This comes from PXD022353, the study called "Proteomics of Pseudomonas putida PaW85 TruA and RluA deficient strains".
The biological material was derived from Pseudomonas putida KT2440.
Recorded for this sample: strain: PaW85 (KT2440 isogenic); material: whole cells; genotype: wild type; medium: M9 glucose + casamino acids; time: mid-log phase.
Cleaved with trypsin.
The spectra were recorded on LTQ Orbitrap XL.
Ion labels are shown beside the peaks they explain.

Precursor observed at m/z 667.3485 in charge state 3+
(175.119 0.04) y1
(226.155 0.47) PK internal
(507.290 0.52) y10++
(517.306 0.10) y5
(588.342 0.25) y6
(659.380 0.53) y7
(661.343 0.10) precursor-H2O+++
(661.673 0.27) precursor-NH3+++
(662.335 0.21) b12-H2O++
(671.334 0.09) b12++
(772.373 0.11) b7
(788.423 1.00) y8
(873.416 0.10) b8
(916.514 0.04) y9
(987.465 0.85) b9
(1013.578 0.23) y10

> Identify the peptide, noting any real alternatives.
{"NRELMGATNPKEAAAGTIR": "secure, 99%"}

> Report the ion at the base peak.
m/z 788.423 is y8: the last 8 residues (EAAAGTIR), charge 1+.

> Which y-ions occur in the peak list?
y1, y5, y6, y7, y8, y9 and y10.

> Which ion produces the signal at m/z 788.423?
The signal at m/z 788.423 is annotated y8: the last 8 residues (EAAAGTIR), charge 1+.

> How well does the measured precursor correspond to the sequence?
The m/z should be 667.3496 in theory, so the error is -1.6 ppm.